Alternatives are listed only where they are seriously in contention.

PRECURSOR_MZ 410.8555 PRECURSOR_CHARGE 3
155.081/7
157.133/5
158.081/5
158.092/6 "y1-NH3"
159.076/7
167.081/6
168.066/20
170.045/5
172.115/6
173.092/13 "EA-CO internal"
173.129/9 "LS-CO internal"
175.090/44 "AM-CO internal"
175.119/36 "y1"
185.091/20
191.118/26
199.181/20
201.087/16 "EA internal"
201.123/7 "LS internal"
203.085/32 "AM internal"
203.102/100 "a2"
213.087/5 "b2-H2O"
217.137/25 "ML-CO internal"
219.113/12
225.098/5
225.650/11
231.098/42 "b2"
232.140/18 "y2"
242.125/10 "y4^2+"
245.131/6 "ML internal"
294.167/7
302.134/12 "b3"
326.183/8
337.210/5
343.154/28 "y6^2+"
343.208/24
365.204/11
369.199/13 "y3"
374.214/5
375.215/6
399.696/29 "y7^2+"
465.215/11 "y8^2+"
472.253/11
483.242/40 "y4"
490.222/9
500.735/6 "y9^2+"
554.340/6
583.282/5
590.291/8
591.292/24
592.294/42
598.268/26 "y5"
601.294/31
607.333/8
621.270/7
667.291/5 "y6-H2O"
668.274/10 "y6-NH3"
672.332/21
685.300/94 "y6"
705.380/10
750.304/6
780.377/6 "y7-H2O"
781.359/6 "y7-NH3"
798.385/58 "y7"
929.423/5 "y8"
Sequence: TEAMLSDNHGR
Reliability: 99%
Chemical formula: C48H79N17O19S
Monoisotopic mass: 1229.5459 Da
Explained intensity: 64%
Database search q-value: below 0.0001
Species: Ruegeria pomeroyi
Neutral mass: 1229.545 Da
Stretches of unproven order: T1-E2
Probably co-isolated: RHAIEMAEDR (3+, m/z 409.87): b2 294.167, b3 365.204, y4 490.222, b5 607.333, y5 621.270, y6 750.304

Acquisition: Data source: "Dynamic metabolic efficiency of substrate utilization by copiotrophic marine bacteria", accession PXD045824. The study's record names Alteromonas macleodii and Ruegeria pomeroyi DSS-3. Recorded for this sample: strain: DSS-3; material: cells; medium: acetate. Digested with trypsin. The instrument in this experiment was Orbitrap Fusion.